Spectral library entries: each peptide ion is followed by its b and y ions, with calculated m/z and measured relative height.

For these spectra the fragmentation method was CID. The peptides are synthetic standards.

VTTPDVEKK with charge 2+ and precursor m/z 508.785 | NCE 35
147.113|2 "y1"
201.123|12 "b2"
252.163|1 "y4++"
275.208|27 "y2"
302.171|1 "b3"
309.676|1 "y5++"
358.203|6 "y6++"
404.250|3 "y3"
408.727|97 "y7++"
435.732|1 "b8++"
459.251|22 "y8++"
503.319|12 "y4"
514.251|2 "b5"
613.319|2 "b6"
618.346|4 "y5"
715.398|100 "y6"
742.362|15 "b7"
816.446|65 "y7"
870.457|5 "b8"
917.494|8 "y8"

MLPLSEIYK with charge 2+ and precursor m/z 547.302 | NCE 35
245.132|19 "b2"
310.176|1 "y2"
320.171|1 "y5++"
342.185|1 "b3"
376.713|1 "y6++"
423.260|1 "y3"
425.239|100 "y7++"
455.269|1 "b4"
481.781|1 "y8++"
542.301|1 "b5"
552.303|1 "y4"
639.335|2 "y5"
671.343|1 "b6"
752.419|2 "y6"
784.427|1 "b7"
849.472|79 "y7"
947.491|1 "b8"
962.556|1 "y8"

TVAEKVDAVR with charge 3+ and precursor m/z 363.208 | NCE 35
173.116|100 "y3++"
175.119|1 "y1"
201.123|66 "b2"
230.629|1 "y4++"
265.153|1 "b5++"
272.160|2 "b3"
274.187|1 "y2"
280.164|1 "y5++"
314.687|1 "b6++"
344.211|5 "y6++"
345.224|3 "y3"
372.200|1 "b7++"
401.203|1 "b4"
407.719|1 "b8++"
408.732|6 "y7++"
444.251|8 "y8++"
457.253|1 "b9++"
460.251|3 "y4"
493.785|11 "y9++"
529.298|1 "b5"
559.320|3 "y5"
628.366|1 "b6"
687.415|1 "y6"
743.393|1 "b7"
816.457|1 "y7"

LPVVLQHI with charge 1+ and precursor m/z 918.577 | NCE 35
269.161|5 "y2"
310.213|2 "b3"
397.219|7 "y3"
409.281|19 "b4"
510.303|16 "y4"
522.365|13 "b5"
609.372|32 "y5"
650.424|49 "b6"
708.440|7 "y6"
787.482|100 "b7"
805.493|23 "y7"

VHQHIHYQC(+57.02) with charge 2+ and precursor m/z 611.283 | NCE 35
179.048|2 "y1"
237.135|18 "b2"
307.107|11 "y2"
308.172|1 "b5++"
365.193|14 "b3"
376.701|1 "b6++"
429.190|2 "y6++"
458.233|5 "b7++"
470.170|20 "y3"
493.219|3 "y7++"
502.252|13 "b4"
522.262|100 "b8++"
561.749|24 "y8++"
607.229|1 "y4"
615.336|3 "b5"
720.313|12 "y5"
752.395|38 "b6"
857.372|23 "y6"
915.458|35 "b7"
985.431|32 "y7"
1043.517|9 "b8"
1122.490|1 "y8"

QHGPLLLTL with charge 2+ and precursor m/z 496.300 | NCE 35
233.150|50 "y2"
266.125|1 "b2"
267.145|1 "b5++"
323.146|1 "b3"
346.234|18 "y3"
380.229|12 "b7++"
420.199|1 "b4"
430.753|100 "b8++"
432.271|1 "y8++"
459.318|6 "y4"
533.283|7 "b5"
572.402|1 "y5"
646.367|32 "b6"
669.455|1 "y6"
726.476|1 "y7"
759.451|72 "b7"
860.499|9 "b8"
863.535|1 "y8"